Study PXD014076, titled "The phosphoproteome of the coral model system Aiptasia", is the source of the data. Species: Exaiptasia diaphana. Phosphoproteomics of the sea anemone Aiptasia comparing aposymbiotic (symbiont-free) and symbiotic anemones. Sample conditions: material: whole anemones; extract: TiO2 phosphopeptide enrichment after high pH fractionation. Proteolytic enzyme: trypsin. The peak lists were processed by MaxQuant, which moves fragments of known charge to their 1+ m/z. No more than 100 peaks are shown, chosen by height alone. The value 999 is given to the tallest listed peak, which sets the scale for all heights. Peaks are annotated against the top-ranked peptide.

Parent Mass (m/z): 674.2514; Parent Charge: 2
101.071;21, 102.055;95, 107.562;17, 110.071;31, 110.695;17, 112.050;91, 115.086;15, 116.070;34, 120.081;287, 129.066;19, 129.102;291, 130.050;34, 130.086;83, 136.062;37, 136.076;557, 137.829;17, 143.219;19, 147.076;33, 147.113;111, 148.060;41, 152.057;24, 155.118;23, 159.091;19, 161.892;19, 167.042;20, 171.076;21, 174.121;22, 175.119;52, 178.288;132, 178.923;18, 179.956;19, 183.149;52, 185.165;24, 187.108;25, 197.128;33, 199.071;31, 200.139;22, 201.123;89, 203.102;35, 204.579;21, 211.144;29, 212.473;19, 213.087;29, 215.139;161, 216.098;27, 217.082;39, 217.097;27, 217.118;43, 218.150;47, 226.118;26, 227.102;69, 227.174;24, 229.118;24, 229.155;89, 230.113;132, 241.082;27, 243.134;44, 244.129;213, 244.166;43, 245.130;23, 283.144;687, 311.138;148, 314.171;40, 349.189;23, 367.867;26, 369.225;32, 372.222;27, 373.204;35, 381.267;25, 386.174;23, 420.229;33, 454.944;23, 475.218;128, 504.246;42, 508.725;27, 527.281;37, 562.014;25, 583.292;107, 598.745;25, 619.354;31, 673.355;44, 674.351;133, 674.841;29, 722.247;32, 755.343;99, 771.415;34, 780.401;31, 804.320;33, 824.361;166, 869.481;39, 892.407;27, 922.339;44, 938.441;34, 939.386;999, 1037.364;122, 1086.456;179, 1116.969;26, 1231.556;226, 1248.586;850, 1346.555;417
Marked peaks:
mz,ion
147.113,y1 +K
218.150,y2 +A
349.189,y3 +M
420.229,y4 +A
583.292,y5 +Y
755.343,y7 +GD
922.339,y8 +S(+79.97)
1037.364,y9 +D
311.138,b2 +YF
129.102,y1-H2O
130.086,y1-NH3
200.139,y2-H2O
201.123,y2-NH3
824.361,y8-H3PO4
939.386,y9-H3PO4
1086.456,y10-H3PO4
283.144,a2
120.081,imm F
136.076,imm Y
Match: YFDS(+79.97)GDYAMAK
Assignment confidence: almost certain
Mods: phosphorylation on S4
Monoisotopic mass: 1346.4890 Da
Error: -0.6 ppm
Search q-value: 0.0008
Organism: Exaiptasia diaphana
Precursor neutral mass: 1346.488 Da